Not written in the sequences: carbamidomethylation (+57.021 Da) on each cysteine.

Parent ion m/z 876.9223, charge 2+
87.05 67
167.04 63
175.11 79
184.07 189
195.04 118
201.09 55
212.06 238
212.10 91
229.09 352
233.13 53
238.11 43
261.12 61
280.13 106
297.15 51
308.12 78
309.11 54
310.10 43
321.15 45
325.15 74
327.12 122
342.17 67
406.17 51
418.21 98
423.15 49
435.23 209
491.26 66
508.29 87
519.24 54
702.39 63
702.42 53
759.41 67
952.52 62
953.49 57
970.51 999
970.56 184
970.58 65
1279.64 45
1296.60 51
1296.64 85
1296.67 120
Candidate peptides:
  NNIDPNDPNGPGLPYR: fairly high, 90%
Molecular formula: C75H113N23O26; Calculated monoisotopic mass: 1751.8227 Da; Precursor mass error: +4.2 ppm; Explained intensity: 57%; Bonds covered: 7 of 15; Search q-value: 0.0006; Residues whose order the peaks leave open: P5-D7, P8-N9, P11-L13, P14-R16
Peak labels:
| m/z | ion |
|---|---|
| 970.51 | y9 |
| 229.09 | b2 |
| 212.06 | b2-17 |
| 435.23 | y3 |
| 418.21 | y3-17 |
| 212.10 | internal PN |
| 1296.64 | y12 |
| 325.15 | b3-17 |
| 342.17 | b3 |
| 759.41 | y7 |
| 702.39 | y6 |
| 261.12 | internal PY |
| 953.49 | y9-17 |
| 233.13 | internal PY-28 |
| 321.15 | y2-17 |

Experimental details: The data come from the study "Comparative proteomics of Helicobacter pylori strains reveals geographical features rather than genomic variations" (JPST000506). Experimental condition: organism: Helicobacter pylori. Proteins were proteolysed with trypsin.